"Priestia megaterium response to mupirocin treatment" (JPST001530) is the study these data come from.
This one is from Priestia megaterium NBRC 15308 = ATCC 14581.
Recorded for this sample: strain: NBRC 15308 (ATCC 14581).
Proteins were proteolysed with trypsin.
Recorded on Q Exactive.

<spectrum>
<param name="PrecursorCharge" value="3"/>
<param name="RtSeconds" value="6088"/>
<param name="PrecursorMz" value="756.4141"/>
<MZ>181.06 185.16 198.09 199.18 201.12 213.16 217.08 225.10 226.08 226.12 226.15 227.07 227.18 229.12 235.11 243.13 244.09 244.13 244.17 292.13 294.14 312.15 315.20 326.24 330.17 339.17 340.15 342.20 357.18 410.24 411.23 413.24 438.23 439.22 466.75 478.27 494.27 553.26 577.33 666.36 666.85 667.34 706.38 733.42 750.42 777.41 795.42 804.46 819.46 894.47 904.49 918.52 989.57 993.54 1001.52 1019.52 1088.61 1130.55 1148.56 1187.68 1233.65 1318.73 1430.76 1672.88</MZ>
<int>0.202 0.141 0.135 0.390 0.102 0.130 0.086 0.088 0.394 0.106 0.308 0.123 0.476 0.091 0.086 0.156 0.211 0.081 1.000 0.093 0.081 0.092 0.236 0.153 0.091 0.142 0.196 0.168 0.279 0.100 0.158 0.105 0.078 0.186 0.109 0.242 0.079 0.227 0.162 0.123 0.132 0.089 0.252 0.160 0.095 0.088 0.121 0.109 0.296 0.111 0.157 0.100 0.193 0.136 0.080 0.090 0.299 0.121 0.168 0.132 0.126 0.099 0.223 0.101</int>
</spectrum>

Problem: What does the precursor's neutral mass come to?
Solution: That works out to 2266.220 Da: (m/z − 1.00728) × 3.

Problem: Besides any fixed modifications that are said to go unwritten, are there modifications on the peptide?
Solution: No, nothing to report.

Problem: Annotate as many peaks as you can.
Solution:
185.16 → int LV-CO
201.12 → int DL-CO
213.16 → int LV
217.08 → int SE
225.10 → int HS
226.08 → b2-H2O+
226.15 → y2-H2O+
227.07 → b2-NH3+
229.12 → int DL
235.11 → int YA
243.13 → int EL
244.09 → b2+
244.13 → int DK
244.17 → y2+
312.15 → int SEL-H2O
315.20 → y3+
330.17 → int SEL
339.17 → b3-H2O+
340.15 → b3-NH3+
342.20 → int VLE
357.18 → b3+
413.24 → int ELAV
438.23 → b4-H2O+
439.22 → b4-NH3+
466.75 → b8-NH3++
478.27 → y4+
494.27 → int DKIH
553.26 → b5-H2O+
577.33 → y5+
666.85 → b12-NH3++
706.38 → y6+
750.42 → prec-H2O+++
795.42 → b7-NH3+
819.46 → y7+
918.52 → y8+
989.57 → y9+
1019.52 → b9-NH3+
1148.56 → b10-NH3+
1318.73 → y12+
1430.76 → b13-H2O+
1672.88 → b15-H2O+

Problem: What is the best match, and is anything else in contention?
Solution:
#1 QDLVDKIHSELAVLEVYAPK (prob. 0.99)
Likely also present: IIVVGGGLAGLMATIK, 2+, precursor 756.96. Ions: b2+ 227.18, b3+ 326.24, y7+ 733.42, y12+ 1088.61, y13+ 1187.68